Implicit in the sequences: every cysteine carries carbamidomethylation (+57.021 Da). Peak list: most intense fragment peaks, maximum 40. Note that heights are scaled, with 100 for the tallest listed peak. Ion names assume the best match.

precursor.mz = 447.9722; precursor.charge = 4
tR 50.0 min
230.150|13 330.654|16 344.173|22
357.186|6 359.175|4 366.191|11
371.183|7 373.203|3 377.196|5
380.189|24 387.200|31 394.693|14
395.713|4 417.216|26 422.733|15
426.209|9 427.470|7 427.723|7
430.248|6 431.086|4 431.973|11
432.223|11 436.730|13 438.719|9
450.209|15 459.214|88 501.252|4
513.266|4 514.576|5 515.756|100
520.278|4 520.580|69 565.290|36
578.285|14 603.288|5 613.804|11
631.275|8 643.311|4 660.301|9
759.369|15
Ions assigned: {"y6^2": 359.175, "y7^2": 394.693, "y8^2": 459.214, "y9^2": 515.756, "y9^3": 344.173, "y10^2": 565.290, "y10^3": 377.196, "y11^3": 426.209, "y14^3": 520.580, "b2": 230.150, "b5": 513.266, "b6": 660.301, "b6^2": 330.654, "b7": 759.369, "b7^2": 380.189, "b8^2": 436.730, "b9^2": 501.252, "y8-H2O^2": 450.209, "b7-H2O^2": 371.183, "b8-H2O^2": 427.723, "p-CH4SO^4": 431.973, "internal PADM(ox)VI": 643.311, "p-CH4SO^4 iso1": 432.223}
Best candidate: TKPADM(ox)VIEAYGHGQR [probable]
Formula: C76H121N23O25S
Monoisotopic mass: 1787.8625 Da
Matched intensity: 75%
Backbone bonds with an ion: 7 of 15
Protein match: Pyridoxal phosphate homeostasis protein (Plpbp, Q9Z2Y8)
Location: 48-63
Protein's organism: Mus musculus

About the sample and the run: Species: Mus musculus. Conditions of this sample: material: hippocampal synaptosomes; treatment: DSSO cross-linking. Enzymatic digestion was performed using trypsin. Acquisition: CID on LTQ Orbitrap.